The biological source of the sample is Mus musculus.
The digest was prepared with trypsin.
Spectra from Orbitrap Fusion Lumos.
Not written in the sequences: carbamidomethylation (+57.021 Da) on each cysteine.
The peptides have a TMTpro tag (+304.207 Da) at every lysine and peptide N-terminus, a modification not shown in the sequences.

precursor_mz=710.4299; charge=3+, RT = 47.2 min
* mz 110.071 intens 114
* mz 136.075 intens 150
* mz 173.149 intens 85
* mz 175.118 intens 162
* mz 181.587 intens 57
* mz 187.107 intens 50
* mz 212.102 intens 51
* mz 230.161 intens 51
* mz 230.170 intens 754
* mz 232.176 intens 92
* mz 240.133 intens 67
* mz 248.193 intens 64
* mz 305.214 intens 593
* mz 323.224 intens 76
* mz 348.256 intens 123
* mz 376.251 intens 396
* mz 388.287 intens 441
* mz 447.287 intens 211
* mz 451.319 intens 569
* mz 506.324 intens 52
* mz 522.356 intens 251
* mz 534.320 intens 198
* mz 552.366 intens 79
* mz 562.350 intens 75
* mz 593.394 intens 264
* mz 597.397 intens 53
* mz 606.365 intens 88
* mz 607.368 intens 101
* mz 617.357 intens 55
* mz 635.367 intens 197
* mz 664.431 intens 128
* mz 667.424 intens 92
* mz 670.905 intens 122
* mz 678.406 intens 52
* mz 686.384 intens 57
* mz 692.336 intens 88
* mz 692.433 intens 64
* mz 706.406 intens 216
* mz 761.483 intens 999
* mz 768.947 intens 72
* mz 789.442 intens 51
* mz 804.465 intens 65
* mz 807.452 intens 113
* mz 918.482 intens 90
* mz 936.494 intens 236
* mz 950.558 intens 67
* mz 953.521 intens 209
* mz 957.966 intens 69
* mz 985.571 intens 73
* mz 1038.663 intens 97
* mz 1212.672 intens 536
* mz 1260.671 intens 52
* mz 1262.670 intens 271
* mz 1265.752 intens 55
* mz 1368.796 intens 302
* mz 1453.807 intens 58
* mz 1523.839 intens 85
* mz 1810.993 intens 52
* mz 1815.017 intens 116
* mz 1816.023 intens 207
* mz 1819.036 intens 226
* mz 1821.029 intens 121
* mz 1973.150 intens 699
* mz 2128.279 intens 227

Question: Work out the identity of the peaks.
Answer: 451.319 -> y1 +K; 522.356 -> y2 +A; 593.394 -> y3 +A; 664.431 -> y4 +A; 761.483 -> y5 +P; 597.397 -> y6++ +K; 376.251 -> b1 +A; 447.287 -> b2 +A; 534.320 -> b3 +S; 635.367 -> b4 +T; 706.406 -> b5 +A; 807.452 -> b6 +T; 936.494 -> b7 +E; 1368.796 -> b8 +K; 768.947 -> b10++ +PA; 804.465 -> b11++ +A; 617.357 -> b4-H2O; 789.442 -> b6-H2O; 918.482 -> b7-H2O; 348.256 -> a1; 506.324 -> a3; 607.368 -> a4; 678.406 -> a5; 240.133 -> internal PAA; 562.350 -> internal EK; 305.214 -> tag ion

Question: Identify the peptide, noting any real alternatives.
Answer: AASTATEKPAAAK (99%)

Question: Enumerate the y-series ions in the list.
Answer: y1, y2, y3, y4, y5 and y6.

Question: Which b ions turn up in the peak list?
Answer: b1, b2, b3, b4, b5, b6, b7, b8, b10 and b11.